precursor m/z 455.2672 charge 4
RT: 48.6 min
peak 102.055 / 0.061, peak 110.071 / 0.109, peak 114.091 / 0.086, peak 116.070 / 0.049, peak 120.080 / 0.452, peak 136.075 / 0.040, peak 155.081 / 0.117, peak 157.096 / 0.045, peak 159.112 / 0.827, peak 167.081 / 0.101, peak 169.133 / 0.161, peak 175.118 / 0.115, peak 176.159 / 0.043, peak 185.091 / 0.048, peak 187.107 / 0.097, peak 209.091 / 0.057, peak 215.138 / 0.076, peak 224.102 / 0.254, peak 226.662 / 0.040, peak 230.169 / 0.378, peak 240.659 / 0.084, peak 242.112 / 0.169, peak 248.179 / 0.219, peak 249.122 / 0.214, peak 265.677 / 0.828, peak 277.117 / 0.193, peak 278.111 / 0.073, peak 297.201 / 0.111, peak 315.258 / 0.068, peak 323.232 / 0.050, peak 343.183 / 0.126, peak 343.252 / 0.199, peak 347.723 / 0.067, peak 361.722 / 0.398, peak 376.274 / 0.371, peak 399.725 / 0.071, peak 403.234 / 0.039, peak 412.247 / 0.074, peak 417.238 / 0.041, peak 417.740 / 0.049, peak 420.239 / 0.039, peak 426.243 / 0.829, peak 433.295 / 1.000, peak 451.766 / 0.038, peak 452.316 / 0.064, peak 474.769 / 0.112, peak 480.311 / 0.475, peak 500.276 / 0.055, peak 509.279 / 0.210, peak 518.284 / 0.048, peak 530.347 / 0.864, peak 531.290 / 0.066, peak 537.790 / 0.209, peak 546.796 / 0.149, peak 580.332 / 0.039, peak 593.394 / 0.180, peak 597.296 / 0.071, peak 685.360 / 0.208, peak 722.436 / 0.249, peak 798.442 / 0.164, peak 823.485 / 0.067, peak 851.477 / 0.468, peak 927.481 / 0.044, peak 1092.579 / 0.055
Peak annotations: 376.27 is y1 +K(+229.16) | 433.30 is y2 +G | 530.35 is y3 +P | 265.68 is y3++ | 343.25 is b1 +(+229.16)-L | 480.31 is b2 +H | 240.66 is b2++ | 593.39 is b3 +L | 297.20 is b3++ | 722.44 is b4 +E | 361.72 is b4++ | 851.48 is b5 +E | 426.24 is b5++ | 474.77 is b6++ +P | 518.28 is b7++ +S | 1092.58 is b8 +G | 546.80 is b8++ | 417.24 is b5-H2O++ | 509.28 is b7-H2O++ | 537.79 is b8-H2O++ | 315.26 is a1 | 452.32 is a2 | 823.49 is a5 | 155.08 is internal-GP | 157.10 is internal-PS-CO | 167.08 is internal-PS-H2O | 185.09 is internal-PS | 224.10 is internal-PSG-H2O | 242.11 is internal-PSG | 102.06 is Imm-E | 110.07 is Imm-H | 230.17 is intact tag
Call: (+229.16)-LHLEEPSGPVPGK(+229.16) (confidence 0.99)
Mass error: -3.1 ppm; Matched intensity: 68%; Backbone bonds with an ion: 11 of 12; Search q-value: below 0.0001; Observed mass: 1817.040 Da; Residues whose order the peaks leave open: P9-V10

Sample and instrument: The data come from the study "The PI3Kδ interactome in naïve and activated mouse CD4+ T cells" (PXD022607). The sample material stems from Mus musculus. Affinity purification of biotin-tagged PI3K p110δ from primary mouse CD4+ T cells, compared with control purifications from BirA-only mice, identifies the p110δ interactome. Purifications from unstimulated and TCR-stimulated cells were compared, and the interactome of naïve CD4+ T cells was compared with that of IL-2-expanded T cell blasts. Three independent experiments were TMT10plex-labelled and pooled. The sample: material: CD4+ T cell blasts; extract: streptavidin affinity purification; mixed: p110δ-AviTag vs control pull-down, unstimulated vs TCR-stimulated. Digestion was done with trypsin. Fragmentation by HCD; spectra measured on Q Exactive Plus.